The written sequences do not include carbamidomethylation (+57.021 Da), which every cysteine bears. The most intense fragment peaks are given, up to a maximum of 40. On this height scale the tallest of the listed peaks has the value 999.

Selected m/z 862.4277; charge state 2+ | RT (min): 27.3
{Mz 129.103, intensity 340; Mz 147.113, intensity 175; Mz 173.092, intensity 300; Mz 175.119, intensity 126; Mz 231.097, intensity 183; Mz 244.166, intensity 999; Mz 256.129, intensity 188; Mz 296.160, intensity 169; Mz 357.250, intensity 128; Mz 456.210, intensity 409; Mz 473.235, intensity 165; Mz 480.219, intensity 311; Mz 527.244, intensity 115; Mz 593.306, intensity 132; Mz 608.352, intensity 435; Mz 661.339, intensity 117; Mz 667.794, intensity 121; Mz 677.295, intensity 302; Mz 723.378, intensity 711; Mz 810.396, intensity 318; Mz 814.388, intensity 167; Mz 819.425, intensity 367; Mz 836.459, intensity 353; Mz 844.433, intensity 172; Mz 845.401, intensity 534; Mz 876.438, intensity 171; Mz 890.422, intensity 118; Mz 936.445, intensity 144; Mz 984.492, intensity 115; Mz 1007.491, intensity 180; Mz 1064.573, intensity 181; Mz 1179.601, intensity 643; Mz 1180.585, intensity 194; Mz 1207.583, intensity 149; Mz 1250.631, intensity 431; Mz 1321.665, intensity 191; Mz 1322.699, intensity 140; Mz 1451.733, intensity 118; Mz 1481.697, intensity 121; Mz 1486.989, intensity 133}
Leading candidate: TATEAADDIIN(+0.98)NHLPK
How sure: 0.95
Could also be: n/a
Monoisotopic mass: 1722.8424 Da; Precursor error: -0.9 ppm; Bond coverage: 11 of 15; Measured neutral mass: 1722.841 Da
Peaks accounted for:
244.166: y(2)
723.378: y(6)
1179.601: y(10)
608.352: y(5)
1250.631: y(11)
456.210: b(5)-H2O
836.459: y(7)
129.103: y(1)-H2O
480.219: internal IN(+0.98)NH
173.092: b(2)
1321.665: y(12)
256.129: b(3)-H2O
231.097: internal TE
1064.573: y(9)
147.113: y(1)
357.250: y(3)
661.339: y(12)^2
527.244: b(6)-H2O

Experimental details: The biological material was derived from Homo sapiens. Experimental condition: run type: fraction series; strain: Hep3B; material: cells; health: hepatocellular carcinoma; method: Q Exactive, data-dependent LC-MS/MS; fraction: fraction 19. Fragmentation was carried out by HCD.